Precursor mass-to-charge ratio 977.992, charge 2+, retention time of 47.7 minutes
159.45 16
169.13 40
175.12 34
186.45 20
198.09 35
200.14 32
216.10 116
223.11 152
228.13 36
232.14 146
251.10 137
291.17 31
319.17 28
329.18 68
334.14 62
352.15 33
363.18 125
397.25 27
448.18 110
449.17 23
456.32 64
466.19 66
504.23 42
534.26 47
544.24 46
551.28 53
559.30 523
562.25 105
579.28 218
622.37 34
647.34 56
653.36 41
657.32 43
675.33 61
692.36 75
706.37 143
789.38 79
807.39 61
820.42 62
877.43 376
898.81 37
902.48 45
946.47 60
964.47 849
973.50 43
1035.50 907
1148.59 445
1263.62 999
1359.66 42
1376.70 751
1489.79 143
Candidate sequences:
* SYTNLLDLASGNFPVMGR	very high, 99%
Mods: none; Chemical formula: C86H135N23O27S; Monoisotopic mass: 1953.9618 Da; Bonds covered: 15 of 17; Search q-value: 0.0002; From protein: Probable alpha,alpha-trehalose-phosphate synthase [UDP-forming] 7 (TPS7, Q9LMI0); Taxon: Arabidopsis thaliana; Residues whose order the peaks leave open: S1-Y2, P14-V15
Peak annotations:
159.45 16 unassigned
169.13 40 unassigned
175.12 34 y1
186.45 20 unassigned
198.09 35 internal-TN-H2O
200.14 32 internal-NL-CO
216.10 116 internal-TN
223.11 152 a2
228.13 36 internal-NL
232.14 146 y2
251.10 137 b2
291.17 31 unassigned
319.17 28 unassigned
329.18 68 internal-TNL
334.14 62 b3-H2O
352.15 33 b3
363.18 125 y3
397.25 27 unassigned
448.18 110 b4-H2O
449.17 23 b4-NH3
456.32 64 unassigned
466.19 66 b4
504.23 42 unassigned
534.26 47 unassigned
544.24 46 unassigned
551.28 53 a5
559.30 523 y5
562.25 105 b5-NH3
579.28 218 b5
622.37 34 unassigned
647.34 56 unassigned
653.36 41 unassigned
657.32 43 unassigned
675.33 61 b6-NH3
692.36 75 b6
706.37 143 y6
789.38 79 b7-H2O
807.39 61 b7
820.42 62 y7
877.43 376 y8
898.81 37 unassigned
902.48 45 b8-H2O
946.47 60 y9-H2O
964.47 849 y9
973.50 43 b9-H2O
1035.50 907 y10
1148.59 445 y11
1263.62 999 y12
1359.66 42 y13-NH3
1376.70 751 y13
1489.79 143 y14

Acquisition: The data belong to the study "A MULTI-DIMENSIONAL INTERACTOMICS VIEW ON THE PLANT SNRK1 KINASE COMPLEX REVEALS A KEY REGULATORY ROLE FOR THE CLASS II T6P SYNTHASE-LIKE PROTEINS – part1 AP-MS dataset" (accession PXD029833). The sample was sourced from Arabidopsis thaliana. Digestion: trypsin.